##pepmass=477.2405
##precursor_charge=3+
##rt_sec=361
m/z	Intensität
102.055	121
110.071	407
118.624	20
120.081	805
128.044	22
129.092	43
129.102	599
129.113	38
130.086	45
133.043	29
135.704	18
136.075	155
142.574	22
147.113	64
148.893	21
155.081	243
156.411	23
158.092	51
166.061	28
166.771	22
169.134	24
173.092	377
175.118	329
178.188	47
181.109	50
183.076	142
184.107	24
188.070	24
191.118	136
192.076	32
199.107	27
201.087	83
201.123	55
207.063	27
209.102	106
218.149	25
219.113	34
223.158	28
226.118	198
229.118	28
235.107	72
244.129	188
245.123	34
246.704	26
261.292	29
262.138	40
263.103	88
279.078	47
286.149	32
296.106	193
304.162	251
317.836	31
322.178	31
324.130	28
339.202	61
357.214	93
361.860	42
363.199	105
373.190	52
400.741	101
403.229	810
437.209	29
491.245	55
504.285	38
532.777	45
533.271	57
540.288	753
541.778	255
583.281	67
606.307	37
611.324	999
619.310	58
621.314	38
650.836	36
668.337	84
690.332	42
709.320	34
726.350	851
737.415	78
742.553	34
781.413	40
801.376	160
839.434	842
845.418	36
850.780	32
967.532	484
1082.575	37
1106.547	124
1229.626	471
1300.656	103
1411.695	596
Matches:
* EAFDKLDAHVER: 0.99
Mods: none
Formula: C62H96N18O21
Calculated mass: 1428.6997 Da
Precursor mass error: -0.0 ppm
Explained intensity: 71%
Bond coverage: 11 of 11
Neutral mass: 1428.700 Da
Residues whose order the peaks leave open: none
Ion assignments: 102.06 a1; 110.07 H immonium; 120.08 F immonium; 129.11 R immonium; 158.09 y1-NH3; 173.09 a2; 175.12 y1; 181.11 internal AH-CO; 183.08 b2-H2O; 191.12 internal AF-CO; 201.09 b2; 201.12 internal LD-CO; 209.10 internal AH; 219.11 internal AF; 229.12 internal LD; 235.11 internal FD-CO; 244.13 internal DK; 262.14 y4-NH3(2+); 263.10 internal FD; 286.15 y2-H2O; 304.16 y2; 324.13 internal DAH; 357.21 internal DKL; 403.23 y3; 437.21 b8-NH3(2+); 532.78 y9-H2O(2+); 533.27 y9-NH3(2+); 540.29 y4; 541.78 y9(2+); 606.31 y10-H2O(2+); 611.32 y5; 650.84 y11(2+); 709.32 y6-NH3; 726.35 y6; 801.38 b7-H2O; 839.43 y7; 967.53 y8; 1229.63 y10; 1300.66 y11

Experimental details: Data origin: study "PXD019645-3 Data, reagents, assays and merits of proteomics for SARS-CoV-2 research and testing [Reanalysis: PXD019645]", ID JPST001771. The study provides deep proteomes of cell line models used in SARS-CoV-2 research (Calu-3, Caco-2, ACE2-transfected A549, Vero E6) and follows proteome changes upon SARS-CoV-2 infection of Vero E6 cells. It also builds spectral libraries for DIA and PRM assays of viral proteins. Conditions of this sample: material: cells. The protein sample was treated with trypsin for digestion. Acquired on Orbitrap Fusion Lumos.